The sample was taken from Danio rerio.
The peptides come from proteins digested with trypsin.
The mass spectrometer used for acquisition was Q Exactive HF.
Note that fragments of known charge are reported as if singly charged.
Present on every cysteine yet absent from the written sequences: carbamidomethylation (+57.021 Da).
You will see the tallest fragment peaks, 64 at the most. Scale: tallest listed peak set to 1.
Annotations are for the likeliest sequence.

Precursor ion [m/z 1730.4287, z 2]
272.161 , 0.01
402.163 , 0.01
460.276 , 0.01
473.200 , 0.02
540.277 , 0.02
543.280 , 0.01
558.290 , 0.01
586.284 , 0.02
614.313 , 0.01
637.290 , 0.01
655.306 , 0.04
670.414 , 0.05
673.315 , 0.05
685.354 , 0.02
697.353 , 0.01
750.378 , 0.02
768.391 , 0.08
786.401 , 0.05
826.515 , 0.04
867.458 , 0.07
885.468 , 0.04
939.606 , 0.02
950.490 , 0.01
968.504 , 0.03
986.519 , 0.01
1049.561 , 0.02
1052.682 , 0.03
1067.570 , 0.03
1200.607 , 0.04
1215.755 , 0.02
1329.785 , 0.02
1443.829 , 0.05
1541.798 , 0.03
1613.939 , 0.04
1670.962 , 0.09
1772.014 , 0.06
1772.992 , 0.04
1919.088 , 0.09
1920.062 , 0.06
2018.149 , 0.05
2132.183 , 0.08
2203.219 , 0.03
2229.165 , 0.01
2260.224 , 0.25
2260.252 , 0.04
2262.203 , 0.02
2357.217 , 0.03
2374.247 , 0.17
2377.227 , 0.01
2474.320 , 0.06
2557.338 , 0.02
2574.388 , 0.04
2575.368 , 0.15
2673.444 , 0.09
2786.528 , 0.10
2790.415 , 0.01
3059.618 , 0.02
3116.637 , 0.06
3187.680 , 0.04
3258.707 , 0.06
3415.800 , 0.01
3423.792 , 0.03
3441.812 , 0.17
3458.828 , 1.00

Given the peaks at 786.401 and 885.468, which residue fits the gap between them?
The two peaks differ by 99.067; this matches valine (V), residue mass 99.068.

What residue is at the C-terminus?
It is lysine (K).

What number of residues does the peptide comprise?
Peptide length = 34 residues.

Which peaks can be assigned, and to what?
272.16: b3
460.28: y4
540.28: b7-H2O
558.29: b7
655.31: b8-H2O
670.41: y6
673.32: b8
768.39: b9-H2O
786.40: b9
826.52: y7
867.46: b10-H2O
885.47: b10
939.61: y8
968.50: b11-H2O
986.52: b11
1052.68: y9
1067.57: b12-H2O
1200.61: b13
1215.76: y10
1329.79: y11
1443.83: y12
1541.80: b17
1613.94: y14
1670.96: y15
1772.01: y16
1919.09: y17
2018.15: y18
2132.18: y19
2203.22: y20
2260.25: y21
2474.32: y23
2557.34: y24-H2O
2575.37: y24
2790.42: b28

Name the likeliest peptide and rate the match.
{"SIAAGGTDIVTVDGANVFTGGLNNYLLRPIIAEK": "99%"}

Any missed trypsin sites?
No missed cleavages.

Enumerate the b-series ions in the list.
b3, b7, b8, b9, b10, b11, b13, b17 and b28.

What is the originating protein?
Serotransferrin (tfa, B8JL43), residues 62 to 95.

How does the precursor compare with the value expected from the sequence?
Referenced to the computed m/z of 1730.4277, the error is +0.6 ppm.